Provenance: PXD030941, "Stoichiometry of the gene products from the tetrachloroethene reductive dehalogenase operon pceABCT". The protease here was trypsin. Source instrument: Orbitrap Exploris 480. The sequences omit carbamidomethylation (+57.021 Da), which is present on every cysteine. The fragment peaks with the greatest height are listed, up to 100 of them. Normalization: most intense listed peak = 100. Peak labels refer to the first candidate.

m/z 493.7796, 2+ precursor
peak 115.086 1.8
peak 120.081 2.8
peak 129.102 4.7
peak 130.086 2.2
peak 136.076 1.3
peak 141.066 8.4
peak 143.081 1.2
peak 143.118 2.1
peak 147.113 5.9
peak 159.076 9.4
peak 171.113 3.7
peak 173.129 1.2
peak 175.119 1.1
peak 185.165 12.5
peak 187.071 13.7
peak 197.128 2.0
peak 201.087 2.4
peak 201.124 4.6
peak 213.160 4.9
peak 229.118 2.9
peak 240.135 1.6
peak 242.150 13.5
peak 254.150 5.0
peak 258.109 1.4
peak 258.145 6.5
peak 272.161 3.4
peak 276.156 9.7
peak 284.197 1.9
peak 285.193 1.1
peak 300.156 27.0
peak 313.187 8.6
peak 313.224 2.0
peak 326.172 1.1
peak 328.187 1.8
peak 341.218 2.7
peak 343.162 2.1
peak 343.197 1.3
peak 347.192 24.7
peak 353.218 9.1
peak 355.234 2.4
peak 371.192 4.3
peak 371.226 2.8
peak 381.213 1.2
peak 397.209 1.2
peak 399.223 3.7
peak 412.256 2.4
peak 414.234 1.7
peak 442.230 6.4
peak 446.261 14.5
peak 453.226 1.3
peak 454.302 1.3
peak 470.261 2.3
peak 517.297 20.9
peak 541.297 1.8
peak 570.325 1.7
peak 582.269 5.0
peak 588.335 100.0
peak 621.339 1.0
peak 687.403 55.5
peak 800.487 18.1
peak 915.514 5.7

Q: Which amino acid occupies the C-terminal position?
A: Lysine, written K.

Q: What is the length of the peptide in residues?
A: It contains 10 residues.

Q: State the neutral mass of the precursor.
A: 985.545 Da, which is the difference m/z − 1.00728 multiplied by 2.

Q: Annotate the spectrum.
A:
115.086 internal AA-CO
129.102 y1-H2O
130.086 y1-NH3
143.081 internal AA
143.118 internal VA-CO
147.113 y1
159.076 a2
171.113 internal VA
185.165 internal LV-CO
187.071 b2
201.087 internal AE
201.124 internal DL-CO
213.160 internal LV
229.118 internal DL
242.150 internal VAA
258.145 y2-H2O
272.161 a3
276.156 y2
284.197 internal LVA
300.156 b3
313.187 internal AAVA
328.187 internal DLV
341.218 internal VAAV
347.192 y3
355.234 internal LVAA
371.192 internal AVAE
371.226 a4
381.213 b4-H2O
399.223 b4
446.261 y4
470.261 b5
517.297 y5
541.297 b6
570.325 y6-H2O
588.335 y6
687.403 y7
800.487 y8
915.514 y9

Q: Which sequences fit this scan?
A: ADLVAAVAEK - 99%

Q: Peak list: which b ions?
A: b2, b3, b4, b5 and b6.

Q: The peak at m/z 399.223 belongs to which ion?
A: The peak at m/z 399.223 comes from b4, that is, the first 4 residues (ADLV), charge 1+.

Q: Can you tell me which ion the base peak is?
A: The signal at m/z 588.335 corresponds to y6, namely the last 6 residues (AAVAEK), charge 1+.

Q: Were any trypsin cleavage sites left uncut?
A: None were missed.